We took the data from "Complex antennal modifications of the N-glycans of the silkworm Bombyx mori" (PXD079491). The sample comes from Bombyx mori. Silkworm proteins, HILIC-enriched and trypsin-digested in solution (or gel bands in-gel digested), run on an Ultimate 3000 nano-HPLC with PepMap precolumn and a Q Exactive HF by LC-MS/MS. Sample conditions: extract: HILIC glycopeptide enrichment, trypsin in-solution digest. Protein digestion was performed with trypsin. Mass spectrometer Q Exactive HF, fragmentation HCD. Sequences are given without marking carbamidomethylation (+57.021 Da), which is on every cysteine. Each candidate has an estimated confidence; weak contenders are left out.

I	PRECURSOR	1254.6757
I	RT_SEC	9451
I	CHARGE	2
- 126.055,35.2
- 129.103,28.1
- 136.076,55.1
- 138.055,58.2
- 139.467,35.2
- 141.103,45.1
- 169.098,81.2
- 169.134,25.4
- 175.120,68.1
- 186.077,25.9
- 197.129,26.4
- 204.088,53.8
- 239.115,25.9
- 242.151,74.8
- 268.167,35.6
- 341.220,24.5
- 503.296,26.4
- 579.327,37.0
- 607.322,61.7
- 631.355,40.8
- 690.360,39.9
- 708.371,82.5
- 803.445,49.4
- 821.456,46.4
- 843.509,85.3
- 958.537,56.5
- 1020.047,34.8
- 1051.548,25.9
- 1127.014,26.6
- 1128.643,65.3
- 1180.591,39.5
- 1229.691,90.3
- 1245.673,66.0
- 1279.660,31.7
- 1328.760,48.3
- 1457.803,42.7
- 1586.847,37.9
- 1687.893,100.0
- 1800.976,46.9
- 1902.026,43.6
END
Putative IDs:
1) LQVEHTITEEVTGIDLVQSQIR, probability 0.99
Formula: C108H182N30O38; Mass error: +5.5 ppm; Share of listed intensity explained: 72%
Fragment assignments: 175.120 [y1]; 503.296 [y4]; 631.355 [y5]; 843.509 [y7]; 958.537 [y8]; 1128.643 [y10]; 1229.691 [y11]; 1328.760 [y12]; 1457.803 [y13]; 1586.847 [y14]; 1687.893 [y15]; 1800.976 [y16]; 1902.026 [y17]; 1020.047 [y18²⁺]; 242.151 [b2]; 341.220 [b3]; 607.322 [b5]; 708.371 [b6]; 821.456 [b7]; 1051.548 [b9]; 1180.591 [b10]; 1279.660 [b11]; 690.360 [b6-H2O]; 803.445 [b7-H2O]; 579.327 [a5]; 1245.673 [parent-H2O²⁺]; 239.115 [int. HT]